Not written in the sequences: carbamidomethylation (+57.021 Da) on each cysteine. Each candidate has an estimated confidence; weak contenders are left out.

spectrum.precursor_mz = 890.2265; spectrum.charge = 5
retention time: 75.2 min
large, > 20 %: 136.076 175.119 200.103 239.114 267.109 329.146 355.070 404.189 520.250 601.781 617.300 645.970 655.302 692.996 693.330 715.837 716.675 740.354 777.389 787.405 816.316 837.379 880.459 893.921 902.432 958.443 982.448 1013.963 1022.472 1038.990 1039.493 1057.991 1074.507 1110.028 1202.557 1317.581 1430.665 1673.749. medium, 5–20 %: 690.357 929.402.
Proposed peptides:
#1 HEAFESDLAAHQDRVEQIAAIAQELNELDYHDAVNVNDR at M+1 | 0.90
PTMs: none | Molecular formula: C189H289N57O68 | Cleavages seen: 21 of 38 | Organism: Homo sapiens | Precursor neutral mass: 4446.096 Da (M+1 peak) | Residues whose order the peaks leave open: H1-E2, A3-D7, A9-Q17, N26-E27, A33-V34, N35-V36, N37-D38
Peaks accounted for: 175.12 = y(1), 404.19 = y(3), 617.30 = y(5), 787.41 = y(7), 902.43 = y(8), 1039.49 = y(9), 520.25 = y(9)^2+, 1202.56 = y(10), 601.78 = y(10)^2+, 1317.58 = y(11), 1430.67 = y(12), 715.84 = y(12)^2+, 1673.75 = y(14), 837.38 = y(14)^2+, 893.92 = y(15)^2+, 958.44 = y(16)^2+, 1022.47 = y(17)^2+, 1057.99 = y(18)^2+, 267.11 = b(2), 816.32 = b(7), 929.40 = b(8), 982.45 = b(17)^2+, 655.30 = b(17)^3+, 1038.99 = b(18)^2+, 693.00 = b(18)^3+, 1074.51 = b(19)^2+, 716.68 = b(19)^3+, 1110.03 = b(20)^2+, 740.35 = b(20)^3+, 1013.96 = y(17)-NH3^2+, 239.11 = a(2), 200.10 = int AQ, 329.15 = int AQE, 136.08 = Imm-Y, 693.33 = b(18)^3+ isotope

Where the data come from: In terms of species, the sample is from Homo sapiens. Experimental condition: clinical group: histologically normal; time: fetal; material: heart; extract: SDS-PAGE gel protein fractionation; method: gel fractionation, LTQ Orbitrap Velos; fraction: 10. Digestion enzyme: trypsin. The experiment used HCD for fragmentation.